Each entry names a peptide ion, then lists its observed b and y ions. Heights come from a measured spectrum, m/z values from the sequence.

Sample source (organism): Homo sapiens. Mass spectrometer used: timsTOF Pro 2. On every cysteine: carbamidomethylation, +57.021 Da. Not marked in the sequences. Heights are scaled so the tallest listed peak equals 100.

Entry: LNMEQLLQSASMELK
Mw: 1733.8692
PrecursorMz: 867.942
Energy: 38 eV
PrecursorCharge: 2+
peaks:
* 228.134   83 = b2
* 359.175   89 = b3
* 389.239   23 = y3
* 488.217   34 = b4
* 520.280   97 = y4
* 607.312   9 = y5
* 616.276   56 = b5
* 678.349   54 = y6
* 729.360   68 = b6
* 765.381   72 = y7
* 842.444   58 = b7
* 893.440   100 = y8
* 970.503   44 = b8
* 1006.524   57 = y9
* 1057.535   19 = b9
* 1119.608   78 = y10
* 1128.572   38 = b10
* 1247.666   44 = y11
* 1376.709   19 = y12
* 1475.687   20 = b13

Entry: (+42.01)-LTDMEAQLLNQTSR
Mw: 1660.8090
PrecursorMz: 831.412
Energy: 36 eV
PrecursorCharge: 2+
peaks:
* 605.300   64 = y5
* 718.384   59 = y6
* 831.355   70 = b7
* 831.468   77 = y7
* 944.439   100 = b8
* 1057.523   80 = b9
* 1290.647   56 = y11

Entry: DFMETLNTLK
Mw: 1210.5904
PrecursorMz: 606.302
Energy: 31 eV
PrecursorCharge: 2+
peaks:
* 260.197   12 = y2
* 263.103   25 = b2
* 361.245   16 = y3
* 394.143   21 = b3
* 475.287   15 = y4
* 523.186   21 = b4
* 588.372   28 = y5
* 624.233   16 = b5
* 689.419   56 = y6
* 737.317   9 = b6
* 818.462   64 = y7
* 851.360   16 = b7
* 949.502   100 = y8

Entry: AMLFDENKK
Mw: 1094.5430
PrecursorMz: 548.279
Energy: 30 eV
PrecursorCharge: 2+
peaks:
* 203.085   19 = b2
* 275.208   19 = y2
* 316.169   22 = b3
* 389.251   15 = y3
* 518.293   16 = y4
* 578.264   3 = b5
* 633.320   50 = y5
* 707.307   3 = b6
* 780.389   47 = y6
* 893.473   100 = y7
* 949.445   7 = b8
* 1024.513   19 = y8

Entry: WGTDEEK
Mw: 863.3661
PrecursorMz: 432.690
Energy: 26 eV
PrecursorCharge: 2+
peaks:
* 276.155   8 = y2
* 345.156   4 = b3
* 405.198   8 = y3
* 460.183   3 = b4
* 520.225   21 = y4
* 589.225   2 = b5
* 621.273   20 = y5
* 678.294   100 = y6
* 718.268   2 = b6

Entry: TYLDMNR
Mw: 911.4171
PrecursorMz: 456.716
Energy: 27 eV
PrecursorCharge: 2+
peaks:
* 265.118   9 = b2
* 289.162   9 = y2
* 378.202   10 = b3
* 420.202   15 = y3
* 535.229   25 = y4
* 648.313   100 = y5
* 738.313   11 = b6
* 811.377   13 = y6

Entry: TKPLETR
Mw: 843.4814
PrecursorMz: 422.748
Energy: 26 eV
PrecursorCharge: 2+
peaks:
* 230.150   13 = b2
* 276.167   14 = y2
* 327.203   7 = b3
* 405.209   18 = y3
* 518.293   17 = y4
* 615.346   100 = y5
* 670.377   4 = b6
* 743.441   8 = y6

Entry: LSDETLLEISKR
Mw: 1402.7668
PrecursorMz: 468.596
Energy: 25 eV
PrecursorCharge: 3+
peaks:
* 373.232   32 = y6²⁺
* 390.246   23 = y3
* 429.774   26 = y7²⁺
* 480.298   61 = y8²⁺
* 503.330   41 = y4
* 544.819   49 = y9²⁺
* 546.241   28 = b5
* 602.333   91 = y10²⁺
* 615.335   27 = b11²⁺
* 632.373   45 = y5
* 645.849   100 = y11²⁺
* 659.325   26 = b6
* 745.457   70 = y6
* 858.541   56 = y7
* 901.451   15 = b8
* 959.588   26 = y8

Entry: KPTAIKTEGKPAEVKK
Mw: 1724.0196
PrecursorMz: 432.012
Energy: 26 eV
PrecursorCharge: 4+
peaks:
* 226.155   46 = b2
* 252.163   34 = y4²⁺
* 275.208   100 = y2
* 327.203   64 = b3
* 336.208   25 = y6²⁺
* 374.276   25 = y3
* 398.240   36 = b4
* 400.255   76 = y7²⁺
* 435.258   76 = b8²⁺
* 463.769   16 = b9²⁺
* 493.287   34 = y9²⁺
* 503.319   44 = y4
* 543.811   31 = y10²⁺
* 576.343   44 = b11²⁺
* 607.859   48 = y11²⁺
* 639.419   36 = b6
* 671.409   71 = y6
* 676.383   23 = b13²⁺
* 699.919   30 = y13²⁺
* 750.443   40 = y14²⁺
* 856.525   35 = y8
* 926.531   8 = b9
* 985.568   16 = y9
* 1086.615   24 = y10

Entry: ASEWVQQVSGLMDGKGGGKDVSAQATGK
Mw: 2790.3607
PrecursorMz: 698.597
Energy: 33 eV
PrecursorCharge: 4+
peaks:
* 474.198   43 = b4
* 531.283   33 = y11²⁺
* 573.267   33 = b5
* 575.315   77 = y6
* 662.347   39 = y7
* 701.325   19 = b6
* 803.896   89 = y17²⁺
* 829.384   43 = b7
* 876.442   18 = y9
* 894.423   20 = b18²⁺
* 932.465   36 = y20²⁺
* 981.999   100 = y21²⁺
* 1004.537   32 = y10
* 1072.506   41 = b10
* 1110.058   34 = y23²⁺
* 1175.601   9 = y13
* 1185.590   40 = b11

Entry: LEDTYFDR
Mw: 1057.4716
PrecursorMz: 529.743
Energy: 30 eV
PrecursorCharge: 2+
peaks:
* 243.134   8 = b2
* 290.146   10 = y2
* 358.161   7 = b3
* 437.214   12 = y3
* 459.209   7 = b4
* 600.278   25 = y4
* 622.272   4 = b5
* 701.325   28 = y5
* 816.352   100 = y6
* 945.395   24 = y7

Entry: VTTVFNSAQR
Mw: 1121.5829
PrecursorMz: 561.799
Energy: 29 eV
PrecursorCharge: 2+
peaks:
* 303.178   26 = y2
* 401.239   36 = b4
* 461.247   23 = y4
* 575.290   62 = y5
* 662.351   20 = b6
* 722.358   100 = y6
* 821.426   26 = y7
* 922.474   41 = y8
* 1023.522   19 = y9